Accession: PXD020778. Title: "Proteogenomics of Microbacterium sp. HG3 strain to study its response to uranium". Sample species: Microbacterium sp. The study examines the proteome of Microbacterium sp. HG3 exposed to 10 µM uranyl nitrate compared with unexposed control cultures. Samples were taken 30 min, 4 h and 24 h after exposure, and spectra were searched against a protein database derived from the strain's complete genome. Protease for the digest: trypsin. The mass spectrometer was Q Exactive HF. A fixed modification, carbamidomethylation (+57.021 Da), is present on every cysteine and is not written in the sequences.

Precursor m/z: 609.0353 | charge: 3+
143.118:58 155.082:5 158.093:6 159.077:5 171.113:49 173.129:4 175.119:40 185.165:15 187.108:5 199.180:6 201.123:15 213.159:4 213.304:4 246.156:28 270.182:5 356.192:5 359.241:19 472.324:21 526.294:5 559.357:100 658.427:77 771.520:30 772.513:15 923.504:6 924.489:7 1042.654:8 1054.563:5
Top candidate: AVVGQAGTVTGLLVSLLAR (near certain)
Modifications: none
Calculated mass: 1824.0833 Da
Precursor mass error: +0.4 ppm
Intensity explained: 87%
Bonds covered: 10 of 18
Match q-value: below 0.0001
Measured neutral mass: 1824.084 Da
Annotation:
- a2+, 143.118
- y1-NH3+, 158.093
- internal GT, 159.077
- b2+, 171.113
- internal TV-CO, 173.129
- y1+, 175.119
- internal LV-CO, 185.165
- internal VS, 187.108
- internal TV, 201.123
- internal LV, 213.159
- y2+, 246.156
- b3+, 270.182
- internal VGQA, 356.192
- y3+, 359.241
- y4+, 472.324
- b6+, 526.294
- y5+, 559.357
- y6+, 658.427
- b11-H2O+, 923.504
- y10+, 1042.654